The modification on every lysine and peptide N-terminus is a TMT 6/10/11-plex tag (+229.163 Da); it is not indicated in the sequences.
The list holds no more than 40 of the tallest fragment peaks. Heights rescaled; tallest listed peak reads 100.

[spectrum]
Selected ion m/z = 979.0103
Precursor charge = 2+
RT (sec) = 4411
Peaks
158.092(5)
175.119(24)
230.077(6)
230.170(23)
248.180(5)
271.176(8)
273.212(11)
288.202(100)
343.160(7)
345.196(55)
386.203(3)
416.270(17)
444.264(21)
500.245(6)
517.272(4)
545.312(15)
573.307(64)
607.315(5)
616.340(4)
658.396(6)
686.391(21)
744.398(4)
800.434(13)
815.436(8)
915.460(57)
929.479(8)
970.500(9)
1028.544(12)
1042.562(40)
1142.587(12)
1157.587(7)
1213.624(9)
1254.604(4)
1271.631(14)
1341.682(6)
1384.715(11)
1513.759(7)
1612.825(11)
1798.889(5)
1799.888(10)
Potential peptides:
1) DVEINDLNAQVNDLR | 99%
Mods: only the fixed ones
Molecular formula: C79[13C]4H138N23[15N]O30
Calculated mass: 1956.0115 Da
Matched intensity: 94%
Backbone bonds with an ion: 13 of 14
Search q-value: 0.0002
Observed mass: 1956.006 Da
Peak assignments: 158.092: y1-NH3, 175.119: y1, 230.077: int(ND), 230.170: cleaved tag, 271.176: y2-NH3, 288.202: y2, 343.160: int(IND), 345.196: b1, 386.203: y3-NH3, 416.270: a2, 444.264: b2, 500.245: y4-NH3, 517.272: y4, 545.312: a3, 573.307: b3, 616.340: y5, 658.396: a4, 686.391: b4, 744.398: y6, 800.434: b5, 815.436: y7, 915.460: b6, 929.479: y8, 970.500: precursor-NH3(2+), 1028.544: b7, 1042.562: y9, 1142.587: b8, 1157.587: y10, 1213.624: b9, 1254.604: y11-NH3, 1271.631: y11, 1341.682: b10, 1384.715: y12, 1513.759: y13, 1612.825: y14

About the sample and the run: Sample from Drosophila melanogaster. The sample: run type: fraction series; strain: w1118; material: thorax (skeletal muscle), male; mixed conditions: age 1 week and 8 weeks; fraction: 1. For digestion, trypsin was used. These are HCD spectra acquired on Orbitrap Fusion.